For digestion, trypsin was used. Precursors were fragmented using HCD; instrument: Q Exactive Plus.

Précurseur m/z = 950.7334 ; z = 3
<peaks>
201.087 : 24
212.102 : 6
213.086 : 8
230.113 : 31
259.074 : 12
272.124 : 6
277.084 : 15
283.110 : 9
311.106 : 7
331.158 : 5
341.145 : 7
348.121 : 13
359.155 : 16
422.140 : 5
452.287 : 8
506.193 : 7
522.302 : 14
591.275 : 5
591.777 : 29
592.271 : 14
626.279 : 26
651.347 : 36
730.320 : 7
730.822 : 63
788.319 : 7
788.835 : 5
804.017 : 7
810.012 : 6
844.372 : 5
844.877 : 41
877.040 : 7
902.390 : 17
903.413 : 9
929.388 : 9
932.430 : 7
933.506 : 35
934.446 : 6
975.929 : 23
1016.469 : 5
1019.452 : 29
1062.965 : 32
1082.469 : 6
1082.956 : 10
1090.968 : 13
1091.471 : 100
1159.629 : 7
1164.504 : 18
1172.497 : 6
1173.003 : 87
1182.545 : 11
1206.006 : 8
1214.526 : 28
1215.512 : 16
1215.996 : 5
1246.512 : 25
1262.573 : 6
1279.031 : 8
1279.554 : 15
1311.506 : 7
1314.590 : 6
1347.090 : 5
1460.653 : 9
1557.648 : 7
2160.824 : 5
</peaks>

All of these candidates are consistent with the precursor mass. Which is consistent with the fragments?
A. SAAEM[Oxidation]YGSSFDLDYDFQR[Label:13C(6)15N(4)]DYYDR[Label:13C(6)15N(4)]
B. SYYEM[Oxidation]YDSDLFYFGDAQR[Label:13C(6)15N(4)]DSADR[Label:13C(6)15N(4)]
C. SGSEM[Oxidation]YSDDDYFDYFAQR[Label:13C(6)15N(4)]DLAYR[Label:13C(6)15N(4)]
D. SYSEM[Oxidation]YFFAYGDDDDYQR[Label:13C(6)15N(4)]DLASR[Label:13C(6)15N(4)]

A = SAAEM[Oxidation]YGSSFDLDYDFQR[Label:13C(6)15N(4)]DYYDR[Label:13C(6)15N(4)].

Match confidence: confident, 99%
Fragment assignments: internal AE = 201.09 | b3-H2O = 212.10 | b3 = 230.11 | internal EM[Oxidation]-H2O = 259.07 | internal AAE = 272.12 | internal EM[Oxidation] = 277.08 | internal M[Oxidation]Y-CO = 283.11 | internal M[Oxidation]Y = 311.11 | b4-H2O = 341.15 | internal AEM[Oxidation] = 348.12 | b4 = 359.16 | b5 = 506.19 | y8(2+) = 591.78 | y4 = 626.28 | y10(2+) = 730.82 | y12(2+) = 844.88 | y13(2+) = 902.39 | y14(2+) = 975.93 | y15(2+) = 1019.45 | y16(2+) = 1062.97 | y17-H2O(2+) = 1082.47 | y17-NH3(2+) = 1082.96 | y17(2+) = 1091.47 | y18-NH3(2+) = 1164.50 | y18(2+) = 1173.00 | y8 = 1182.55 | y19-CH4SO(2+) = 1214.53 | y19(2+) = 1246.51 | y9-H2O = 1279.55 | y10 = 1460.65 | y11-H2O = 1557.65